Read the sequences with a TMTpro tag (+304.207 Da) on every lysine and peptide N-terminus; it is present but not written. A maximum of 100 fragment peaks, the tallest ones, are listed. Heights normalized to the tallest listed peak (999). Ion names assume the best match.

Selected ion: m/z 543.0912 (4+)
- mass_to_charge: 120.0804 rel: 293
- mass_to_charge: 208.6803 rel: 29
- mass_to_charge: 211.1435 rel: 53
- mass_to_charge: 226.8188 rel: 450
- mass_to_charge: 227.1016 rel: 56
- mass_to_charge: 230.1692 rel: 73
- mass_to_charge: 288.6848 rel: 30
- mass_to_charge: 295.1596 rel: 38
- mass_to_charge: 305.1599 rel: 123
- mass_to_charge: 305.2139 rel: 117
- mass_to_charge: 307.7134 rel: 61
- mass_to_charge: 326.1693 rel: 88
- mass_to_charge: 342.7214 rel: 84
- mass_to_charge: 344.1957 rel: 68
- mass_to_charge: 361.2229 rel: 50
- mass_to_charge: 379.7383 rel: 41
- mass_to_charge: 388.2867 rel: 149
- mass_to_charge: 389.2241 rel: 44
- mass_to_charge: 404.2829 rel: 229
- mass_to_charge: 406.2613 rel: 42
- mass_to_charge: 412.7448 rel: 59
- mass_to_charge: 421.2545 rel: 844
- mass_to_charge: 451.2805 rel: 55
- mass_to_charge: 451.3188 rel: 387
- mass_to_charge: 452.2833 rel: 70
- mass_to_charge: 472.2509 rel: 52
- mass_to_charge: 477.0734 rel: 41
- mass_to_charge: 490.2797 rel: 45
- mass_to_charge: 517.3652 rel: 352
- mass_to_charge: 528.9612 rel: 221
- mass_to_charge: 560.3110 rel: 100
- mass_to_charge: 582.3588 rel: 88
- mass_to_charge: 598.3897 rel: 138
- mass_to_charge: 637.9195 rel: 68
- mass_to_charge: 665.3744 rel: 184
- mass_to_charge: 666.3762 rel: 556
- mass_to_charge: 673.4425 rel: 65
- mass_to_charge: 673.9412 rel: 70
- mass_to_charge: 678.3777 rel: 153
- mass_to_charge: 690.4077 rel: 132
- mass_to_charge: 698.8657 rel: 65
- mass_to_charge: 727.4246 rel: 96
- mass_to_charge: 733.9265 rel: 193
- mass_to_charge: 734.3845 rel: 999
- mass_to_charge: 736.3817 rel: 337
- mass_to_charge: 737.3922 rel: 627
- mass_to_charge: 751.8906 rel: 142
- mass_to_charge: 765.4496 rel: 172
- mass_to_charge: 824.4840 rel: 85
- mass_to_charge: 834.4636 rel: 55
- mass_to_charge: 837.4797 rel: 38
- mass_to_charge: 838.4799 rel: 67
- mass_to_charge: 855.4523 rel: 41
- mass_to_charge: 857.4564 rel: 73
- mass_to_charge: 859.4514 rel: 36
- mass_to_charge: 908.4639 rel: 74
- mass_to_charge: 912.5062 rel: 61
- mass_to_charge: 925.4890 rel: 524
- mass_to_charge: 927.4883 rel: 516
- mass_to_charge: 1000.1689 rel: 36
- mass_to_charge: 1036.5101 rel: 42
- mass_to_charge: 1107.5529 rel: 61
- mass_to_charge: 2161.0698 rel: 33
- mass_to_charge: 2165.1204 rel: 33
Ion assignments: 451.3188 [y1]; 598.3897 [y2]; 727.4246 [y3]; 824.4840 [y4]; 412.7448 [y4++]; 404.2829 [b1]; 517.3652 [b2]; 637.9195 [b6++]; 673.4425 [b7++]; 120.0804 [imm(F)]; 305.2139 [whole tag]; 673.9412 [b7++ M+1]
Match: VIPLDKAPEFK
Confidence in the match: 99%
Mods: only the fixed ones; Molecular formula: C84[13C]21H172N16[15N]6O25; Bonds covered: 7 of 10; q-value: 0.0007; Observed mass: 2168.336 Da; Order not shown by the fragments: P3-K6

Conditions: Proteolytic enzyme: trypsin. These spectra were measured on Orbitrap Fusion Lumos.